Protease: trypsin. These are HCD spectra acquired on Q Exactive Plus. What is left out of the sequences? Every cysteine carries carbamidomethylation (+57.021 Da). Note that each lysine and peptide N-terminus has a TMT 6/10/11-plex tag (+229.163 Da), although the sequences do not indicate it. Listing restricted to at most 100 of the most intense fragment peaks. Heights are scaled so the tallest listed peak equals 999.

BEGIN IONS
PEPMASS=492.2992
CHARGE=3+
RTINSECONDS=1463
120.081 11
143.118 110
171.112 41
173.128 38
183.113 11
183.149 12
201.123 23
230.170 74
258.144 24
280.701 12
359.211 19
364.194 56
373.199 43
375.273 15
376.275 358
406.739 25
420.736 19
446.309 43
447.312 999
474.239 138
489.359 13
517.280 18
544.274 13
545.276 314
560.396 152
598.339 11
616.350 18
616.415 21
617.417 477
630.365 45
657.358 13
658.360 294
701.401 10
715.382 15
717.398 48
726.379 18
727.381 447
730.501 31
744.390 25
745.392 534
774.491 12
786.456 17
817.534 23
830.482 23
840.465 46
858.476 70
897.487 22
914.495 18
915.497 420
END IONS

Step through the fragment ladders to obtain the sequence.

For precursor m/z 492.2992 and charge 3+: neutral mass 1473.876 Da.

The y series goes from the C-terminus, and its starting value is water plus a proton (19.018):
y1 376.275: +357.257 = K(+229.16)
y2 447.312: +71.037 = A
y3 560.396: +113.084 = L/I
y4 617.417: +57.021 = G
y5 730.501: +113.084 = L/I
y6 817.534: +87.033 = S
How far from the last y ion to MH+? 657.35 = an unassigned stretch

Reading the b ions from the N-terminus, with a proton (1.007) as the start:
b1 359.211: +358.204 = E with the terminal +229.16
b2 474.239: +115.028 = D
b3 545.276: +71.037 = A
b4 658.360: +113.084 = L/I
b5 745.392: +87.032 = S
b6 858.476: +113.084 = L/I
b7 915.497: +57.021 = G
Mass difference, last b ion to MH+ minus H2O: 541.38 = an unassigned stretch

The matching sequence is EDALSLGIAK, which has a calculated mass of 1473.881 Da. The steps do not tell L from I, so the letters chosen there are not shown by the ladders.

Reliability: 99%
Ion assignments:
ion	m/z
y1	376.275
y2	447.312
y3	560.396
y3++	280.701
y4	617.417
y5	730.501
y6	817.534
b1	359.211
b2	474.239
b3	545.276
b4	658.360
b5	745.392
b6	858.476
b7	915.497
b5-H2O	727.381
b6-H2O	840.465
b7-H2O	897.487
a3	517.280
a4	630.365
a5	717.398
a6	830.482
int(LG-CO)	143.118
int(LG)	171.112
int(LS-CO)	173.128
int(LS-H2O)	183.113
int(LS)	201.123
int(SLG)	258.144
tag ion	230.170